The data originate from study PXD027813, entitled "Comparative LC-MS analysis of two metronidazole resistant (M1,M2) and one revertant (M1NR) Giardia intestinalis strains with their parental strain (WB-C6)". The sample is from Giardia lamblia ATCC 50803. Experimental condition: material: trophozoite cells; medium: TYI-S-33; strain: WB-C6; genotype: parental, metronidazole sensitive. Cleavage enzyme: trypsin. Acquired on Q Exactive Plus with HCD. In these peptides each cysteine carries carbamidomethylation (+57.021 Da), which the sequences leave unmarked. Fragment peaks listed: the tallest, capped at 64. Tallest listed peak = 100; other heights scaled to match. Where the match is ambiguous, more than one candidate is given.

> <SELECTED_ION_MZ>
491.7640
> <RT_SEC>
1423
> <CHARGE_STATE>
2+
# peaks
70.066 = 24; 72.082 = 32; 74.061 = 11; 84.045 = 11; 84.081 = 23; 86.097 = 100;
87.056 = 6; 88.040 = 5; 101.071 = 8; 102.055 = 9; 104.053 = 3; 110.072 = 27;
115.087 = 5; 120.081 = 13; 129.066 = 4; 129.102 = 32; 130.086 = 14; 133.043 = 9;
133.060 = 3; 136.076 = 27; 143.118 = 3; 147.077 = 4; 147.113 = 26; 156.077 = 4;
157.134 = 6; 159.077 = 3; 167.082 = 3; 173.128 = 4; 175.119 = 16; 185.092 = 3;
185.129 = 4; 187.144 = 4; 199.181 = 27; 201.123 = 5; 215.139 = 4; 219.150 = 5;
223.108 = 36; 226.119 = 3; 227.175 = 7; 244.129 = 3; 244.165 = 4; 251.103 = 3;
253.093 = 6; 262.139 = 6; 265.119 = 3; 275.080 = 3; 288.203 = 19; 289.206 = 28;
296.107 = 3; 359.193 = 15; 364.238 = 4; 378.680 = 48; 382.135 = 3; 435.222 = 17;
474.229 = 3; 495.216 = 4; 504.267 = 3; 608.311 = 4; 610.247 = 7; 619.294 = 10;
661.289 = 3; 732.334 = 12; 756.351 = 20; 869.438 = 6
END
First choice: ILHDELDK
Confidence: 65%
Alternatives: LLHDELDK (35%)
Neutral mass: 981.513 Da
Ions assigned (best match): 84.045 (immonium E-H2O), 84.081 (immonium K-NH3), 86.097 (immonium L/I), 88.040 (immonium D), 102.055 (immonium E), 110.072 (immonium H), 129.102 (y1-H2O), 130.086 (y1-NH3), 147.113 (y1), 199.181 (a2), 227.175 (b2), 244.129 (y2-H2O), 253.093 (internal-HD), 262.139 (y2), 364.238 (b3), 378.680 (y6 2+), 382.135 (internal-HDE), 435.222 (y7 2+), 495.216 (internal-LHDE), 504.267 (y4), 619.294 (y5), 756.351 (y6), 869.438 (y7)